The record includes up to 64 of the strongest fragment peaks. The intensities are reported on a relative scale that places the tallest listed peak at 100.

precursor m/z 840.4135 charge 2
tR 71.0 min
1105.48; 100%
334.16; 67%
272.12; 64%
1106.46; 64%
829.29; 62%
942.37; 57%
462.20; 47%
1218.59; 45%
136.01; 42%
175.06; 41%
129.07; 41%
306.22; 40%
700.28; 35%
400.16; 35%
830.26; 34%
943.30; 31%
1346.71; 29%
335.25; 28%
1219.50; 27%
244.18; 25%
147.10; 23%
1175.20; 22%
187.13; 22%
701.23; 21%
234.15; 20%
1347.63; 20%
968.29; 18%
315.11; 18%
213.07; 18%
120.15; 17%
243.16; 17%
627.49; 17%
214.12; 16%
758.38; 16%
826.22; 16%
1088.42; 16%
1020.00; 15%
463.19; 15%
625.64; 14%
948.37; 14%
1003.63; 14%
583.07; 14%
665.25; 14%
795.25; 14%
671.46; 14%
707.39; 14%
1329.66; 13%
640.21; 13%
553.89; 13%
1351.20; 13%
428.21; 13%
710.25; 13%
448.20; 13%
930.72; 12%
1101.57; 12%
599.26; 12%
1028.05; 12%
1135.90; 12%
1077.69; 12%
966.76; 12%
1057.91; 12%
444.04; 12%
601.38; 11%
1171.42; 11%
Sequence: FWQIYIEGQDQPR
Confidence: almost certain
Molecular formula: C78H110N20O22
Calculated monoisotopic mass: 1678.8104 Da
Precursor error: +1.2 ppm
Annotation:
  136.01 immonium Y
  175.06 y1
  272.12 y2
  306.22 a2
  334.16 b2
  400.16 y3
  462.20 b3
  463.19 b3 13C
  700.28 y6
  701.23 y6 13C
  710.25 a5
  829.29 y7
  830.26 y7 13C
  942.37 y8
  943.30 y8 13C
  1088.42 y9-NH3
  1105.48 y9
  1106.46 y9 13C
  1218.59 y10
  1219.50 y10 13C
  1346.71 y11
  1347.63 y11 13C

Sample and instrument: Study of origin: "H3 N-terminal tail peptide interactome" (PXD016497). Organism of origin: Xenopus laevis. The protease used was trypsin. Fragmentation by HCD; spectra measured on Orbitrap Fusion. Fragment masses are of low resolution, good to about 0.5 m/z.